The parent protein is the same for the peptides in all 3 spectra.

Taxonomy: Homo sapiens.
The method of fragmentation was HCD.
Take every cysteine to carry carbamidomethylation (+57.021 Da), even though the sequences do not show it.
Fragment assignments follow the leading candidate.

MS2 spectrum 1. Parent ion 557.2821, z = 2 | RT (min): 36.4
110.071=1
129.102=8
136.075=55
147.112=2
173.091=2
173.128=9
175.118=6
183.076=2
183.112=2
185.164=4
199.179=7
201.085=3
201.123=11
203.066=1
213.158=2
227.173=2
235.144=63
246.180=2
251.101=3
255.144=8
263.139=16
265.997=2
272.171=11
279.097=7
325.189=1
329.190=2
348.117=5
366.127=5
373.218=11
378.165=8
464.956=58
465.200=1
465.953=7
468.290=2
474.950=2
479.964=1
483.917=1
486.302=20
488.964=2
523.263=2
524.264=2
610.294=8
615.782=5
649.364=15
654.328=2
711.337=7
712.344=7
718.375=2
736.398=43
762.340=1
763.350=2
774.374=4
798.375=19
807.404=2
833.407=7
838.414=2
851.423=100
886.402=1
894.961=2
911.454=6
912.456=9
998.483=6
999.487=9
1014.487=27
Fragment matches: 175.118 y1 +R, 272.171 y2 +P, 373.218 y3 +T, 486.302 y4 +L, 649.364 y5 +Y, 325.189 y5^2+, 736.398 y6 +S, 851.423 y7 +D, 1014.487 y8 +Y, 263.139 b2 +VY, 378.165 b3 +D, 465.200 b4 +S, 255.144 y2-NH3, 468.290 y4-H2O, 833.407 y7-H2O, 235.144 a2, 203.066 DS internal, 251.101 SY internal, 279.097 YD internal, 348.117 YDS-H2O internal, 366.127 YDS internal, 136.075 immonium Y
Sequences that fit:
#1 VYDSYLTPR | secure, 99%

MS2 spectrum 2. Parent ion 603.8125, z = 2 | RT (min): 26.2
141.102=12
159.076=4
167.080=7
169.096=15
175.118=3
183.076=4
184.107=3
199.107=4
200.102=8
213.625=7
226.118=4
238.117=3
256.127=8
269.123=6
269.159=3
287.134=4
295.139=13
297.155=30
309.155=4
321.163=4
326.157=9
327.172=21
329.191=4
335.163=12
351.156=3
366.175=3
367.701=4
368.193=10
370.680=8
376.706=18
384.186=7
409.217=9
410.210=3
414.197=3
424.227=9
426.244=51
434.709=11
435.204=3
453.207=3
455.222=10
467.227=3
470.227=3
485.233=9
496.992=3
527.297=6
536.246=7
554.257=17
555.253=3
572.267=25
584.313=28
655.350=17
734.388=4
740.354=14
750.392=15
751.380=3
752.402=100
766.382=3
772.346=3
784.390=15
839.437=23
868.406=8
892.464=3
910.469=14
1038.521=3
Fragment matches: 175.118 y1 +R, 329.191 y3 +PG, 426.244 y4 +P, 527.297 y5 +T, 584.313 y6 +G, 655.350 y7 +A, 752.402 y8 +P, 376.706 y8^2+, 839.437 y9 +S, 910.469 y10 +A, 1038.521 y11 +Q, 169.096 b2 +PA, 297.155 b3 +Q, 368.193 b4 +A, 455.222 b5 +S, 409.217 y4-NH3, 734.388 y8-H2O, 367.701 y8-H2O^2+, 892.464 y10-H2O, 141.102 a2, 269.159 a3, 159.076 AS internal, 199.107 TP internal, 200.102 AQ internal, 226.118 PAG internal, 238.117 ASP-H2O internal, 256.127 ASP internal, 269.123 QAS-H2O internal, 287.134 QAS internal, 384.186 QASP internal
Sequences that fit:
#1 PAQASPAGTPPGR | secure, 99%

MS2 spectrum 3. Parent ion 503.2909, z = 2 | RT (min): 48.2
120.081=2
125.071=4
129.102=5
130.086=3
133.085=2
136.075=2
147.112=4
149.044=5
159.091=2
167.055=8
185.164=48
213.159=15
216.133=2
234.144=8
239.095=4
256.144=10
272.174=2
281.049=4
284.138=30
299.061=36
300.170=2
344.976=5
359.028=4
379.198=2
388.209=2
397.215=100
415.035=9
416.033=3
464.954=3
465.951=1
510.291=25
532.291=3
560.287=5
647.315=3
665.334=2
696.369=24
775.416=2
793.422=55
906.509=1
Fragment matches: 147.112 y1 +K, 234.144 y2 +S, 510.291 y4 +IY, 696.369 y5 +W, 793.422 y6 +P, 906.509 y7 +L, 213.159 b2 +VL, 129.102 y1-H2O, 130.086 y1-NH3, 216.133 y2-H2O, 379.198 y3-H2O, 775.416 y6-H2O, 388.209 y6-H2O^2+, 185.164 a2, 256.144 PW-CO internal, 272.174 WI-CO internal, 284.138 PW internal, 300.170 WI internal, 560.287 PWIY internal, 647.315 PWIYS internal, 136.075 immonium Y, 159.091 immonium W
Sequences that fit:
#1 VLPWIYSK | secure, 99%

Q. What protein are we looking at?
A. Transmembrane protease serine 13 (TMPRSS13, Q9BYE2).

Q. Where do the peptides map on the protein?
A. PAQASPAGTPPGR (21-33), VYDSYLTPR (485-493), VLPWIYSK (550-557).

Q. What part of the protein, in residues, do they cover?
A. The protein has 586 residues and they cover 30 of them (5%).